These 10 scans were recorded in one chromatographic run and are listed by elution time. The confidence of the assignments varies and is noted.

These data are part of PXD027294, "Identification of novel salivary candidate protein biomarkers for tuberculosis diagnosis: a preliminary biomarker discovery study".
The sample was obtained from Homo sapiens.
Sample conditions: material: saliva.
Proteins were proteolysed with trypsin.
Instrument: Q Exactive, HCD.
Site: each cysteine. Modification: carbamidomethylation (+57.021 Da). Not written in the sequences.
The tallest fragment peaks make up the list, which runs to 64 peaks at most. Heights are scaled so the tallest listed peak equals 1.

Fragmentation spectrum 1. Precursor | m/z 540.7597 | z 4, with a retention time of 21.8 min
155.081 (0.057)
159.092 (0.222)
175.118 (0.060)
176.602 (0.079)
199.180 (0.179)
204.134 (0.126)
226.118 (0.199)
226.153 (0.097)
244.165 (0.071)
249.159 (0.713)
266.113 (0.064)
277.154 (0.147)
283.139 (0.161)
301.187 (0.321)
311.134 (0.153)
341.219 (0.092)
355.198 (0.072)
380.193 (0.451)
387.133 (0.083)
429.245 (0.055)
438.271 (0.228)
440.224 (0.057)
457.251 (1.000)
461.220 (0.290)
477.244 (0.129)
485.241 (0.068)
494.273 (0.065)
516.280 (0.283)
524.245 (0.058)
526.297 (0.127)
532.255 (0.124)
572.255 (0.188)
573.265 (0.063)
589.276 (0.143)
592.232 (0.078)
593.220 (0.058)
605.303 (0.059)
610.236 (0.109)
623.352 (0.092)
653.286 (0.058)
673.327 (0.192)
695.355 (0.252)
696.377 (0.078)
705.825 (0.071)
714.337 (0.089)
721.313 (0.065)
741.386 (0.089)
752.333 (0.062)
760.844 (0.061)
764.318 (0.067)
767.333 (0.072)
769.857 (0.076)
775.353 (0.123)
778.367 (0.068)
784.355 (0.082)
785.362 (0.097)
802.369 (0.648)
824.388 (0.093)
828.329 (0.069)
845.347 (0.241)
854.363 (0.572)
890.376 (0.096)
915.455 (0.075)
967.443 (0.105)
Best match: TVCVPRTVGMPCSPCPQGR as its M+1 isotope
Confidence: 35%
Other possibilities: none
Precursor neutral mass: 2159.010 Da (M+1 peak)
Identified fragments:
457.251  y(4)
695.355  b(6)-H2O
477.244  b(9)-NH3²⁺
785.362  y(7)-NH3 M+1
714.337  y(6)
784.355  y(7)-NH3
175.118  y(1)
440.224  y(4)-NH3

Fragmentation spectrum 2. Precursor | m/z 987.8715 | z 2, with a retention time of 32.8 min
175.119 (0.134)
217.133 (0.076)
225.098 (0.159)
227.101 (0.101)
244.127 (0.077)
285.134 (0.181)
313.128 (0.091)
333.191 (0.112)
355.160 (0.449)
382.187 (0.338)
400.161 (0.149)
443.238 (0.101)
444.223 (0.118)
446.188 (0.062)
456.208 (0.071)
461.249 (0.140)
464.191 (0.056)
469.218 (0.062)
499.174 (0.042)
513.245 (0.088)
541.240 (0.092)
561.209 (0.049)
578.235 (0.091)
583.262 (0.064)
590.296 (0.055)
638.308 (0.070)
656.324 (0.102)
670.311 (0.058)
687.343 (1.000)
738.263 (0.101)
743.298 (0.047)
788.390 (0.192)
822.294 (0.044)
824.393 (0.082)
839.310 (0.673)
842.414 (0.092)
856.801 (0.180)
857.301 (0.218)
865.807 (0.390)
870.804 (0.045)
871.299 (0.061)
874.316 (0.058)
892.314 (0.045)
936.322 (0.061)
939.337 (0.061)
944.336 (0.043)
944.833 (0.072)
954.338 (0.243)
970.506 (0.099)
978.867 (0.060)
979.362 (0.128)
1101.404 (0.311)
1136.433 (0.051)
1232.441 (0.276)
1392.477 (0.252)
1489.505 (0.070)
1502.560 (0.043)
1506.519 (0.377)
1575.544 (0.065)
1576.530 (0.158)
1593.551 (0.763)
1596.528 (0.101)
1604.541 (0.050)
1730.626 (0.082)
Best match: PFHSNCMFDTCNCER
Confidence: 99%
Other possibilities: none
Calculated monoisotopic mass: 1973.7277 Da; Source protein: Mucin-5B (MUC5B, Q9HC84); Precursor neutral mass: 1973.728 Da
Identified fragments:
1593.551  y(12)
839.310  y(6)
865.807  y(13)²⁺
1506.519  y(11)
382.187  b(3)
1101.404  y(8)
1232.441  y(9)
1392.477  y(10)
954.338  y(7)
857.301  b(7)-NH3
285.134  int(FH)
856.801  y(13)-H2O²⁺
225.098  int(HS)
1576.530  y(12)-NH3
175.119  y(1)
979.362  p-NH3²⁺
738.263  y(5)
578.235  y(4)
1730.626  y(13)
217.133  a(2)
1489.505  y(11)-NH3
1575.544  y(12)-H2O
583.262  b(5)
469.218  b(4)
939.337  y(14)²⁺
936.322  y(7)-H2O
978.867  p-H2O²⁺
464.191  y(3)
1136.433  b(9)
561.209  y(4)-NH3
743.298  b(6)
822.294  y(6)-NH3
499.174  int(HSNC)

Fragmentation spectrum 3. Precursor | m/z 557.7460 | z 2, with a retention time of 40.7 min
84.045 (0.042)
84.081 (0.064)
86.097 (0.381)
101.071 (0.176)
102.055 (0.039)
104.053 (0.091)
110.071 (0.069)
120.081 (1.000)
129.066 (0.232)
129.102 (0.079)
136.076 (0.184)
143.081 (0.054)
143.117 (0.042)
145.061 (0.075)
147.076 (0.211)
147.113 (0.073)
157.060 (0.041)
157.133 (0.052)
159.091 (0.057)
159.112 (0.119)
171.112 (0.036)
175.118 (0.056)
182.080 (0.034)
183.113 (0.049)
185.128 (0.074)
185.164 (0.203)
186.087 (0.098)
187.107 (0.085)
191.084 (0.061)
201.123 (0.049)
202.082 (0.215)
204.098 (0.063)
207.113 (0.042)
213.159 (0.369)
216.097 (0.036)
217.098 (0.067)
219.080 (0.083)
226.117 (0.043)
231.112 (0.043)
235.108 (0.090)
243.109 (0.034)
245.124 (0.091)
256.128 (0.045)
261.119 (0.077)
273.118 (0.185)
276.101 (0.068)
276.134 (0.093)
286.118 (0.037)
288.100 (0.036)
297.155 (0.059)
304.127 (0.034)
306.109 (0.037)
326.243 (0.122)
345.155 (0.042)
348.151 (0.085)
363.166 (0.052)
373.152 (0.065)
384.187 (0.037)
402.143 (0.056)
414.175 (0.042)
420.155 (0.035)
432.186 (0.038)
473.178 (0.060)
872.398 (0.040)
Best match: GAFSSVSMSGGAG
Confidence: 99%
Other possibilities: none
Calculated monoisotopic mass: 1113.4761 Da; Source protein: Keratin, type II cytoskeletal 4 (KRT4, P19013); Precursor neutral mass: 1113.477 Da; Specificity: one end was not made by the enzyme
Identified fragments:
120.081  Imm-F
129.066  b(2)
202.082  int(SGG)
147.076  y(2)
273.118  int(SGGA)
101.071  a(2)
186.087  y(3)-H2O
276.134  b(3)
104.053  Imm-M
348.151  y(5)
261.119  y(4)
276.101  int(MSG)
204.098  y(3)
363.166  b(4)
345.155  b(4)-H2O
432.186  b(5)-H2O
306.109  int(SMS)
288.100  int(SMS-H2O)
243.109  y(4)-H2O

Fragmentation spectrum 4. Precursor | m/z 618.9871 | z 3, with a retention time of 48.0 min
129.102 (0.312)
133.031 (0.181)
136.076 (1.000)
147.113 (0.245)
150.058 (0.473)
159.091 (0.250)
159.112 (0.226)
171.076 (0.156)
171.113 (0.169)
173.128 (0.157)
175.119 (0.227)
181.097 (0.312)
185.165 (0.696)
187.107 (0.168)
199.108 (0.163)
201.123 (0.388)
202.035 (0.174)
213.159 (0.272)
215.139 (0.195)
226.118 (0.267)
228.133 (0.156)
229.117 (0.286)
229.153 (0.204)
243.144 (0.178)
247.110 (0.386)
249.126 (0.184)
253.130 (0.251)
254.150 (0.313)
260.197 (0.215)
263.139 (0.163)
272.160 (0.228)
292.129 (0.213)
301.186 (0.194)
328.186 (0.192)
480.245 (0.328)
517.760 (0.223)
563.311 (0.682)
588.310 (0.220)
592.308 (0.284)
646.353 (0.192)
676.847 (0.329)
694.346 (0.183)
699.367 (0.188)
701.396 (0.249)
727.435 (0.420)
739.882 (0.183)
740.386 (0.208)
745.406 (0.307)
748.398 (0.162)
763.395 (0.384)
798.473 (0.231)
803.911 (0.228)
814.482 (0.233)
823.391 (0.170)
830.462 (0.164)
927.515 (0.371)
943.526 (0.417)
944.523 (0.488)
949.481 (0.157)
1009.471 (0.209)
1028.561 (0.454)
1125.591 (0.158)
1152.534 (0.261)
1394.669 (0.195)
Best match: VINKDEYYSRPLQVM
Confidence: 80%
Other possibilities: none
Precursor neutral mass: 1853.939 Da
Identified fragments:
136.076  Imm-Y
185.165  a(2)
150.058  y(1)
213.159  b(2)
803.911  b(13)²⁺
740.386  b(12)²⁺ M+1
699.367  b(6)
249.126  y(2)
739.882  b(12)²⁺
830.462  y(7)

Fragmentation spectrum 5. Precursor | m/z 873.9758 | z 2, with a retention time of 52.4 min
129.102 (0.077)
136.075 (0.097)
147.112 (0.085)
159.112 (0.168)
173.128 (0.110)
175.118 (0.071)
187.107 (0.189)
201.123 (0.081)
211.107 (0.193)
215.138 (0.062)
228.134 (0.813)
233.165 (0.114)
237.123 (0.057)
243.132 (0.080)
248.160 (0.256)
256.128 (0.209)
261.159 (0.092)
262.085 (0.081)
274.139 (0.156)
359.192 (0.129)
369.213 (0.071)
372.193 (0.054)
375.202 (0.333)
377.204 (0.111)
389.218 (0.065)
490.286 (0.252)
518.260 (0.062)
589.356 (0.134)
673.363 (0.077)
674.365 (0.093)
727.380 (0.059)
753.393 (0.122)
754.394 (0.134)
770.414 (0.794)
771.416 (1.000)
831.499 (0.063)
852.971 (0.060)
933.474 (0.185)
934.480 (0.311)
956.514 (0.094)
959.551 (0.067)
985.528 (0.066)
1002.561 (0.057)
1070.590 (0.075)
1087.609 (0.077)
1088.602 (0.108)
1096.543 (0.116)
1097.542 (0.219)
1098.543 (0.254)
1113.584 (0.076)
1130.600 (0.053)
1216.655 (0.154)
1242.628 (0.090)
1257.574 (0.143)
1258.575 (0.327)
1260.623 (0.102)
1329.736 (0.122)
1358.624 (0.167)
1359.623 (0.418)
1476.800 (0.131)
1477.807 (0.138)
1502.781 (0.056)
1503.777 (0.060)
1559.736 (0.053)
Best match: unknown
Precursor neutral mass: 1745.937 Da

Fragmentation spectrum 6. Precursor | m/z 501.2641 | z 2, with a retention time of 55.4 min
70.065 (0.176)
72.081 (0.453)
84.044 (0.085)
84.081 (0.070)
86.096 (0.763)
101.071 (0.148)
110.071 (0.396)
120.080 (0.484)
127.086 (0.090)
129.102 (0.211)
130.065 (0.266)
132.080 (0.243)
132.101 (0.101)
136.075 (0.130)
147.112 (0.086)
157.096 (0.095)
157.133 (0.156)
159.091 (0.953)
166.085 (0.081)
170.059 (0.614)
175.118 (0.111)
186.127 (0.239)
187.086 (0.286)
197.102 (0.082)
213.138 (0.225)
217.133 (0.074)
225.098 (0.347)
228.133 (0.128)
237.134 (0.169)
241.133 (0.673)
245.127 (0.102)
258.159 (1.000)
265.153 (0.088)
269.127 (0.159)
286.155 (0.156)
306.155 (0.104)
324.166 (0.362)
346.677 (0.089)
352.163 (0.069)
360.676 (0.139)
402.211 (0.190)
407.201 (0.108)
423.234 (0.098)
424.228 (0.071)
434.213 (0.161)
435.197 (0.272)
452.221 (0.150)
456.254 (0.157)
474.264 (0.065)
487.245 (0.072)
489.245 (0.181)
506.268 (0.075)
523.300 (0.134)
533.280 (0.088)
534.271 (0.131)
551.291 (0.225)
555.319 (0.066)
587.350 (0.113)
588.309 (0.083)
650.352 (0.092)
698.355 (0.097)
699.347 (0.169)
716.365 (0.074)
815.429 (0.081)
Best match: WVQVSHVF
Confidence: 98%
Other possibilities: none
Calculated monoisotopic mass: 1000.5131 Da; Source protein: F-box only protein 50 (NCCRP1, Q6ZVX7); Precursor neutral mass: 1000.514 Da; Specificity: one end was not made by the enzyme
Identified fragments:
258.159  a(2)
159.091  Imm-W
120.080  Imm-F
72.081  Imm-V
110.071  Imm-H
324.166  int(VSH)
402.211  y(3)
489.245  y(4)
699.347  y(6)-NH3
286.155  b(2)
452.221  int(QVSH)
101.071  Imm-Q
360.676  b(6)-NH3²⁺
306.155  int(VSH-H2O)
245.127  y(4)²⁺
423.234  int(VSHV)
698.355  y(6)-H2O
265.153  y(2)
84.044  Imm-Q-NH3
588.309  y(5)
166.085  y(1)
815.429  y(7)
716.365  y(6)

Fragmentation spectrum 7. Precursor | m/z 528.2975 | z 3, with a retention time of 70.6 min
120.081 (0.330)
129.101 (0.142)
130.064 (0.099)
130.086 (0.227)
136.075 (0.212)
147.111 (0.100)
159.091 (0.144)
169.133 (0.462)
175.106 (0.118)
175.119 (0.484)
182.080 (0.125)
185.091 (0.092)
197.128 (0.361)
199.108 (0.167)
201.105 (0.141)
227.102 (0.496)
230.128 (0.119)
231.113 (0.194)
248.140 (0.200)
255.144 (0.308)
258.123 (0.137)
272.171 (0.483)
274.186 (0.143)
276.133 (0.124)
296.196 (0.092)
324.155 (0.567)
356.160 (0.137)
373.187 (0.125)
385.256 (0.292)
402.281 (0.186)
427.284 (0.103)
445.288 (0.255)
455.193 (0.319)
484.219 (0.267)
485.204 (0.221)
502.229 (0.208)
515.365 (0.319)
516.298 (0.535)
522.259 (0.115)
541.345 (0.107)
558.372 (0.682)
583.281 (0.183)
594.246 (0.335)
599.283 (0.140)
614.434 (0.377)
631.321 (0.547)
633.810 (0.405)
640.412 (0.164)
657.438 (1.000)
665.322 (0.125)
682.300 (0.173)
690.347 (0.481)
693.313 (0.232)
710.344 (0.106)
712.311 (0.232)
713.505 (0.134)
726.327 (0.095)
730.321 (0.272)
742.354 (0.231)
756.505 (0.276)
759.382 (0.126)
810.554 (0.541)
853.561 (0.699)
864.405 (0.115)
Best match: QFPEPMPVVLK[Carbamyl]VR
Confidence: 90%
Other possibilities: none
Calculated monoisotopic mass: 1581.8701 Da; Source protein: BPI fold-containing family B member 2 (BPIFB2, Q8N4F0); Precursor neutral mass: 1581.871 Da
Identified fragments:
657.438  y(5)
853.561  y(7)
558.372  y(4)
324.155  int(PEP)
175.119  y(1)
120.081  Imm-F
455.193  int(PEPM)
756.505  y(6)
730.321  b(6)
484.219  b(4)-H2O
445.288  y(3)
712.311  b(6)-H2O
485.204  b(4)-NH3
502.229  b(4)
248.140  a(2)
640.412  y(5)-NH3
274.186  y(2)
599.283  b(5)
356.160  b(3)-NH3
258.123  b(2)-H2O
373.187  b(3)
276.133  b(2)
541.345  y(4)-NH3
427.284  y(7)²⁺
296.196  int(PVV)

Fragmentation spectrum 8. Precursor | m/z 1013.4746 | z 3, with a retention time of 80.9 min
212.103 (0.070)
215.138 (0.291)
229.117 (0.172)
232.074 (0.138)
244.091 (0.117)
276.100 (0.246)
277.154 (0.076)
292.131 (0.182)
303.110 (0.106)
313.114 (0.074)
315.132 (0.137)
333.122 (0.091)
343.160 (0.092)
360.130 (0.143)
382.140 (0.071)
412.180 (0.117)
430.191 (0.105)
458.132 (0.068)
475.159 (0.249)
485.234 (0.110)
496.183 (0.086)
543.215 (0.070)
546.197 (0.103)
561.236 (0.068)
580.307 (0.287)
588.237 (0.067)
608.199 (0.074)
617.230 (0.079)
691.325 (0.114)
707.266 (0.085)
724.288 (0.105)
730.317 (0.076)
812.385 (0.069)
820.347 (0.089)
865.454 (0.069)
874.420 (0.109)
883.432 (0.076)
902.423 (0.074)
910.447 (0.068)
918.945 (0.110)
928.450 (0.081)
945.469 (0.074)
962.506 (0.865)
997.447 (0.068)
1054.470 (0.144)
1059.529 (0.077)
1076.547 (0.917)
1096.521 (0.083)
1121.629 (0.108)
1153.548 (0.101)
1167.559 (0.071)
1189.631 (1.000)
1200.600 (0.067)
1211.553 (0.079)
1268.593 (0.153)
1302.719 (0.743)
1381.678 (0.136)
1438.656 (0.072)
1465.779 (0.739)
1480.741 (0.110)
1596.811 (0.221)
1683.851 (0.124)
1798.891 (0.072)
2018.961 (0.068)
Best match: TLLGPAFAECHALVDSTAYLAACAQDLC
Confidence: 60%
Other possibilities: none
Precursor neutral mass: 3037.402 Da
Identified fragments:
215.138  b(2)
292.131  y(2)
1268.593  b(12)
1381.678  b(13)
1480.741  b(14)
918.945  b(18)-H2O²⁺
883.432  b(17)-H2O²⁺
588.237  y(5)-H2O

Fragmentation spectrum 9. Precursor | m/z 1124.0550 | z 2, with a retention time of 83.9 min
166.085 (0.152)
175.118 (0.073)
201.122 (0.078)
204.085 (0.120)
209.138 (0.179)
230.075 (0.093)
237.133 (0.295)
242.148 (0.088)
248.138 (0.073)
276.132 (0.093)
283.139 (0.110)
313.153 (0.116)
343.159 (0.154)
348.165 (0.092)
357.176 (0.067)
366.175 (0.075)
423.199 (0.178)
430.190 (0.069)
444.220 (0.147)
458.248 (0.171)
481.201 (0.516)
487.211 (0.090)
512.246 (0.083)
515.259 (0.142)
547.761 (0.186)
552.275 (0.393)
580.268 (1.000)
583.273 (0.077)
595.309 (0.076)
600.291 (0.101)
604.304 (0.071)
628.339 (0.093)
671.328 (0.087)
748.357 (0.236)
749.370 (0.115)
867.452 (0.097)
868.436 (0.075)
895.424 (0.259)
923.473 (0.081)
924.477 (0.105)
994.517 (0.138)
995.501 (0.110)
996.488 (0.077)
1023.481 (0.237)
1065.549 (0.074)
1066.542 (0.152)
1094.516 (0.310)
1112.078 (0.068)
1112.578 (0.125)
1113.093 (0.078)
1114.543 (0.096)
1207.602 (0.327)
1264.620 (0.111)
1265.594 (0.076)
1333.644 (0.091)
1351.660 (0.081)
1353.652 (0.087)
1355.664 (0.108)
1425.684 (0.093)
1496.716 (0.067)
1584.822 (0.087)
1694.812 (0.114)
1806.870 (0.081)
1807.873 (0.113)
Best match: HVEDVPAFQALGSLNDLQFF
Confidence: 99%
Other possibilities: none
Calculated monoisotopic mass: 2246.1008 Da; Source protein: Zinc-alpha-2-glycoprotein (AZGP1, P25311); Precursor neutral mass: 2246.095 Da; Specificity: one end was not made by the enzyme
Identified fragments:
580.268  b(5)
481.201  b(4)
552.275  a(5)
1207.602  b(11)
1094.516  b(10)
237.133  b(2)
895.424  b(8)
1023.481  b(9)
748.357  b(7)
547.761  b(10)²⁺
209.138  a(2)
423.199  y(3)-H2O
343.159  int(LND)
166.085  y(1)
444.220  int(PAFQ)
515.259  int(PAFQA)
313.153  y(2)
1264.620  b(12)
230.075  int(ND)
628.339  int(PAFQAL)
276.132  int(FQ)
348.165  b(3)-H2O
1333.644  b(13)-H2O
242.148  int(LQ)
1351.660  b(13)
201.122  int(SL)
366.175  b(3)
248.138  int(FQ-CO)
604.304  b(11)²⁺
430.190  int(SLND)
357.176  int(DLQ)

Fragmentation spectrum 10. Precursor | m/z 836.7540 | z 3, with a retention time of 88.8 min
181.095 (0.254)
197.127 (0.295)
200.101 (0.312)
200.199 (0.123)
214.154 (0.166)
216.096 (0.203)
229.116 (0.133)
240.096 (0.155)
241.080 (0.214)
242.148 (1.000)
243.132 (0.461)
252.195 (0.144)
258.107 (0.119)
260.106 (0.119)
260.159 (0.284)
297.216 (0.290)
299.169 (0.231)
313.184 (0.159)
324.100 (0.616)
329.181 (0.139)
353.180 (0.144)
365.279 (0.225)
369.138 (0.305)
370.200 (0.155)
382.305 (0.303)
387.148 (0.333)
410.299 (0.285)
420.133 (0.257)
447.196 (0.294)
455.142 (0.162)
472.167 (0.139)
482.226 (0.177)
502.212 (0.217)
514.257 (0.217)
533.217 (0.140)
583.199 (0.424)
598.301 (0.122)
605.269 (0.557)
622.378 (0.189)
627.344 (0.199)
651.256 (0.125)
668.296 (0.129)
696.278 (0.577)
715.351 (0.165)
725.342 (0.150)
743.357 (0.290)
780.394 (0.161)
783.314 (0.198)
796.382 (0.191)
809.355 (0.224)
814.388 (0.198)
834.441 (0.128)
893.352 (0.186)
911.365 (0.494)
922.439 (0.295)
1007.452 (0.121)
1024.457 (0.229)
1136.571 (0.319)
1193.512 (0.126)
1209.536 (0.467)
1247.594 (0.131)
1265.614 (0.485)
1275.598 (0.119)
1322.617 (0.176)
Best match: YCMQLSQIQGLIGSVEEQLAQL
Confidence: 90%
Other possibilities: none
Calculated monoisotopic mass: 2507.2400 Da; Source protein: Keratin, type I cytoskeletal 16 (KRT16, P08779); Precursor neutral mass: 2507.240 Da; Specificity: one end was not made by the enzyme
Identified fragments:
242.148  y(2)-H2O
324.100  b(2)
696.278  b(5)
911.365  b(7)
1209.536  b(10)
243.132  y(2)-NH3
583.199  b(4)
387.148  int(EEQ)
369.138  int(EEQ-H2O)
260.159  y(2)
420.133  int(CMQ)
299.169  int(IQG)
1024.457  b(8)
783.314  b(6)
1322.617  b(11)
455.142  b(3)
313.184  y(3)-H2O
533.217  int(CMQL)
329.181  int(QLS)